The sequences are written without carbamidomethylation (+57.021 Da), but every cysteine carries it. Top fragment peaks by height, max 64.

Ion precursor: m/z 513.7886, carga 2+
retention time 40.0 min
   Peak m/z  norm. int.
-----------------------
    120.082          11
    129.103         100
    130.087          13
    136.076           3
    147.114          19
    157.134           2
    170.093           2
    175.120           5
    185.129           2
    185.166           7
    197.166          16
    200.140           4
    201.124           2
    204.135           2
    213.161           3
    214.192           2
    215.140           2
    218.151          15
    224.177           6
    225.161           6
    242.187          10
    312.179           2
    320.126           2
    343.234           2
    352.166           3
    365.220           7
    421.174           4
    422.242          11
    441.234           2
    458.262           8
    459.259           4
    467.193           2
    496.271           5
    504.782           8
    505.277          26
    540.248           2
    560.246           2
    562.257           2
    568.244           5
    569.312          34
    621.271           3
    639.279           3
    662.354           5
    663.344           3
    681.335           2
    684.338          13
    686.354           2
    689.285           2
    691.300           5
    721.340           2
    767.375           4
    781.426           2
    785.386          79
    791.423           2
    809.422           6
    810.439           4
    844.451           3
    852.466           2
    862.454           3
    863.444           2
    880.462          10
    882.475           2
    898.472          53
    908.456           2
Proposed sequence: KLTDFGFAK
Match confidence: 0.99
Theoretical neutral mass: 1025.5546 Da; Bonds covered: 8 of 8; Precursor neutral mass: 1025.563 Da; Stretches of unproven order: none
Fragment ions:
m/z 120.082: immonium F
m/z 129.103: y(1)-H2O
m/z 130.087: y(1)-NH3
m/z 147.114: y(1)
m/z 200.140: y(2)-H2O
m/z 201.124: y(2)-NH3
m/z 214.192: a(2)
m/z 215.140: internal LT
m/z 218.151: y(2)
m/z 224.177: b(2)-H2O
m/z 225.161: b(2)-NH3
m/z 242.187: b(2)
m/z 320.126: internal DFG
m/z 343.234: b(3)
m/z 352.166: internal FGF
m/z 365.220: y(3)
m/z 421.174: internal TDFG
m/z 422.242: y(4)
m/z 441.234: b(4)-NH3
m/z 458.262: b(4)
m/z 467.193: internal DFGF
m/z 504.782: precursor-H2O^2+
m/z 505.277: precursor-NH3^2+
m/z 569.312: y(5)
m/z 662.354: b(6)
m/z 684.338: y(6)
m/z 767.375: y(7)-H2O
m/z 781.426: a(7)
m/z 785.386: y(7)
m/z 809.422: b(7)
m/z 852.466: a(8)
m/z 862.454: b(8)-H2O
m/z 880.462: b(8)
m/z 898.472: y(8)

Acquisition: Material from Homo sapiens was analysed. Dissociation method: HCD.